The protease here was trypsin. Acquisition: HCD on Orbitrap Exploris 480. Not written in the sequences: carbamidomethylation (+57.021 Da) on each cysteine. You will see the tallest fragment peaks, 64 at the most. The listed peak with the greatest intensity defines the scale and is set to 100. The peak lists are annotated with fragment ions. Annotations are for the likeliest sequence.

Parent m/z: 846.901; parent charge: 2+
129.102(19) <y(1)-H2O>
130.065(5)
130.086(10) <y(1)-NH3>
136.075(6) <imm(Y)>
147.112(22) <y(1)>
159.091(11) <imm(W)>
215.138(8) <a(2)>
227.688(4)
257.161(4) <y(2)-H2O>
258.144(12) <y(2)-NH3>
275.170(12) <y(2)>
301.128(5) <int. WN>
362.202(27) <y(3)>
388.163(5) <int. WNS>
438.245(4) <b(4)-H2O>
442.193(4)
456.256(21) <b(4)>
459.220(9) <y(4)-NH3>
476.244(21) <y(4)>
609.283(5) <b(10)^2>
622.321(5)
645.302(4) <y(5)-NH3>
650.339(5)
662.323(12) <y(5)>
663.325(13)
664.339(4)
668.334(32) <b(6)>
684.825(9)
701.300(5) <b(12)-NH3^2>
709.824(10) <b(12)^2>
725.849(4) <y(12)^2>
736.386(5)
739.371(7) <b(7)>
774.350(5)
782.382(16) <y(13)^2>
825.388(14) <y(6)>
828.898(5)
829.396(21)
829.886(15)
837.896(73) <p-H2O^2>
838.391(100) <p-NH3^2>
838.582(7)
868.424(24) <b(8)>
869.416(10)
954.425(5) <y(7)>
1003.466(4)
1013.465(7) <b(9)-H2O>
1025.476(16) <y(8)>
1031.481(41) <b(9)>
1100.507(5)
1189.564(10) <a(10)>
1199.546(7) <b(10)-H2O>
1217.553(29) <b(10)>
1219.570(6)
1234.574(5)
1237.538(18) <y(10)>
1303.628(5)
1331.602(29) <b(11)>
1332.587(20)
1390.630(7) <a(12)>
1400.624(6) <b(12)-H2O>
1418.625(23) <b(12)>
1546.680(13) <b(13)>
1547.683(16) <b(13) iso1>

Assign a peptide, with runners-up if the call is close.
ELGRPDAEYWNSQK - very high